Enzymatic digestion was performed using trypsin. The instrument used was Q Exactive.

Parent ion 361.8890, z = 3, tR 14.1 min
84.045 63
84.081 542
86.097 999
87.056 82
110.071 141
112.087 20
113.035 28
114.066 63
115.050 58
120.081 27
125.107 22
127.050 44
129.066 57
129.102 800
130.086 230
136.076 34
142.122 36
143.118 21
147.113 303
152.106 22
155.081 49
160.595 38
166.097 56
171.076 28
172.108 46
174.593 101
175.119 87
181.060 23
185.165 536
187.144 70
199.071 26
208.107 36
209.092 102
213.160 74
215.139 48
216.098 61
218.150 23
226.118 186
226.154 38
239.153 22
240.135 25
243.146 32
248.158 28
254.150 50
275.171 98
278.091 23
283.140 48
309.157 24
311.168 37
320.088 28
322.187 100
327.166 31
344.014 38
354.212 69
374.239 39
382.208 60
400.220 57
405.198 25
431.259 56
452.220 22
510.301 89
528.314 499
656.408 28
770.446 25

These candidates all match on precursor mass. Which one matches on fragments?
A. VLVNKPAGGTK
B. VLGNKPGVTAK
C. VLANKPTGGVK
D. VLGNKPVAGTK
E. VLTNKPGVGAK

Candidate E.

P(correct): 99%
Assignments: y1 at 147.113, y2 at 218.150, y3 at 275.171, y4 at 374.239, y5 at 431.259, y6 at 528.314, y7 at 656.408, y8 at 770.446, b2 at 213.160, y1-H2O at 129.102, y1-NH3 at 130.086, a2 at 185.165, int. GA at 129.066, int. PG at 155.081, int. LT-CO at 187.144, int. LT at 215.139, int. TN at 216.098, int. KP at 226.154, int. NK at 243.146, int. PGV at 254.150, int. PGVGA at 382.208, K-NH3 immonium at 84.081, L/I immonium at 86.097, N immonium at 87.056